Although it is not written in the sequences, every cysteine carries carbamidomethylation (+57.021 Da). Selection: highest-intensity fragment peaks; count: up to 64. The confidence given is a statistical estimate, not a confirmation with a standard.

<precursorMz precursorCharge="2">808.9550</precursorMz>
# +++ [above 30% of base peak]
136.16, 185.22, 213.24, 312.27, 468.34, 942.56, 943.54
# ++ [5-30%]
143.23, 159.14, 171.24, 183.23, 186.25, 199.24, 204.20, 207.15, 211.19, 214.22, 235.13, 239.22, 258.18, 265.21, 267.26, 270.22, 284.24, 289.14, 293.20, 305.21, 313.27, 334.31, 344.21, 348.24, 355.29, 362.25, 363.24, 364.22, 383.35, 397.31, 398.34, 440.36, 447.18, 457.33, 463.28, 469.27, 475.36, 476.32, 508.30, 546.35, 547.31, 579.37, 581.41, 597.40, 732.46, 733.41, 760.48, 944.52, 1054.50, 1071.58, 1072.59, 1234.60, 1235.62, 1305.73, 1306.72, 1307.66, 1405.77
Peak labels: y2 +GK (204.20), y3 +T (305.21), y4 +G (362.25), y5 +I (475.36), y7 +WA (732.46), y9 +PI (942.56), y11 +YE (1234.60), y12 +A (1305.73), b2 +LV (213.24), b3 +V (312.27), b4 +A (383.35), y4-H2O (344.21), y5-H2O (457.33), a2 (185.22), a3 (284.24), a4 (355.29), y6 or b5 (546.35), y10 or b9 (1071.58), imm. Y (136.16), imm. W (159.14), y4 isotope (363.24)
Interpretation: LVVAYEPIWAIGTGK (99%)
PTMs: none
Elemental formula: C78H121N17O20
Calculated monoisotopic mass: 1615.8974 Da
Share of listed intensity explained: 51%
Neutral mass: 1615.895 Da
Order taken from the database: L1-V2, Y5-E6, P7-I8, W9-A10, G14-K15

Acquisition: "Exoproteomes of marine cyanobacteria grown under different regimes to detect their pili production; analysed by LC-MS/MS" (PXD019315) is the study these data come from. Taxon: Synechococcus sp. Conditions of this sample: strain: WH7803; genotype: wild type; medium: ASW medium. Digestion was done with trypsin. Acquisition: HCD on Orbitrap Fusion. Fragment tolerance: 0.5 m/z.